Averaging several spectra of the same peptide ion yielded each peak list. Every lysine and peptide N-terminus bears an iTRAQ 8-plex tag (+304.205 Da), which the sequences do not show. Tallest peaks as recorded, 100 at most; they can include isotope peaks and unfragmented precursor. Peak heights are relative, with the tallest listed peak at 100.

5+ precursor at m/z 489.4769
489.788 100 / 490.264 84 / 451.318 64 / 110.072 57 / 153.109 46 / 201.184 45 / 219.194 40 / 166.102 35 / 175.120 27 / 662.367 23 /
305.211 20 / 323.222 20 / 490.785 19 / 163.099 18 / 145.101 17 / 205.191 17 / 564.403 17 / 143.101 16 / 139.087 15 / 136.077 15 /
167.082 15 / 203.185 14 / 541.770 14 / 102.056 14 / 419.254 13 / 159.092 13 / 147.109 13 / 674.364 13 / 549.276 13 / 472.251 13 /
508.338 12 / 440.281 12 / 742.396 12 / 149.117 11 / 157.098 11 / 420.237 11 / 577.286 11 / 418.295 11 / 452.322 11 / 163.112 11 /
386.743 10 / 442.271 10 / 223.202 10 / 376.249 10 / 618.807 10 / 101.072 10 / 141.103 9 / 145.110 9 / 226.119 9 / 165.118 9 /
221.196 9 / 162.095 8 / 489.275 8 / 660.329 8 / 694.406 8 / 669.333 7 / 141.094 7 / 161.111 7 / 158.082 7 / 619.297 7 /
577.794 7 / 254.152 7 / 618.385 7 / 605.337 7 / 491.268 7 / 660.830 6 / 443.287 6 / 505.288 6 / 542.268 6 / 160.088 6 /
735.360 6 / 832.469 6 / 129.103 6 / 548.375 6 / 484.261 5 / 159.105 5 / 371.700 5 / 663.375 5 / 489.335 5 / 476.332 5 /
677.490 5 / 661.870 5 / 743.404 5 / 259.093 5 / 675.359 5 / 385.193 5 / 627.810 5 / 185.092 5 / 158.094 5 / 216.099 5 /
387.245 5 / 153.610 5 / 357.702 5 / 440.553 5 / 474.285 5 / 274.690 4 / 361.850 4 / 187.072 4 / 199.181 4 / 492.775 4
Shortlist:
1) HYHPQDATTNPSLLLK: 0.99
Modified residues: only the fixed ones
Theoretical neutral mass: 2442.3481 Da
Share of listed intensity explained: 24%
Protein match: Transaldolase A (talA, P0A867)
Residues: 25-40
Peaks accounted for: 451.318: y1, 110.072: imm H, 305.211: whole tag, 564.403: y2, 136.077: imm Y, 541.770: b6++, 742.396: b3, 577.286: b7++, 452.322: y1 isotope, 442.271: b1, 618.807: b8-H2O++, 101.072: imm Q, 669.333: b9-H2O++, 619.297: b8-NH3++, 577.794: b7++ isotope, 605.337: b2, 542.268: b6++ isotope, 735.360: b10++, 484.261: b5++, 371.700: b3++, 677.490: y3, 743.404: b3 isotope, 385.193: b7+++, 627.810: b8++

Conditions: The sample material stems from Escherichia coli. The experiment used HCD for fragmentation.